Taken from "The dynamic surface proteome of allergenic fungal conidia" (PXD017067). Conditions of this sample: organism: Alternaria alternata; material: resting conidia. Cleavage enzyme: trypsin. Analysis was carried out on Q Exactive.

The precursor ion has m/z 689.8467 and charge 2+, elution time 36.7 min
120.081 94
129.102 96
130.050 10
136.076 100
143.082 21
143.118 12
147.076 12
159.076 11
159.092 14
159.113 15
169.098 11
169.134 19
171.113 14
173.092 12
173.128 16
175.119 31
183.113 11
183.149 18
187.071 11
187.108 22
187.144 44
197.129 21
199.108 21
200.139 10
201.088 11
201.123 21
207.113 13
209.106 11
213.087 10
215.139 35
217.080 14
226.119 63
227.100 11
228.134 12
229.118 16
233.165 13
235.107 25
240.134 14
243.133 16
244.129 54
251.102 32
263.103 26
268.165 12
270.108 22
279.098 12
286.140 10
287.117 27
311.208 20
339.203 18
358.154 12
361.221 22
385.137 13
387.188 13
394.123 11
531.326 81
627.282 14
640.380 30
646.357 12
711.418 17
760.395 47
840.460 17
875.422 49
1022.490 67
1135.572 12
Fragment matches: [(175.119, "y1 +R"), (361.221, "y3 +SV"), (531.326, "y5 +GI"), (646.357, "y6 +D"), (760.395, "y7 +N"), (875.422, "y8 +D"), (1022.490, "y9 +F"), (1135.572, "y10 +L"), (143.082, "b2 +AA"), (244.129, "b3 +T"), (226.119, "b3-H2O"), (339.203, "b4-H2O"), (286.140, "DGI internal"), (120.081, "immonium F")]
Peptide matches:
#1 AATLFDNDGISVR - 90%
Elemental formula: C59H95N17O21
Calculated monoisotopic mass: 1377.6888 Da
Backbone bonds with an ion: 9 of 12
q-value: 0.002
Observed mass: 1377.679 Da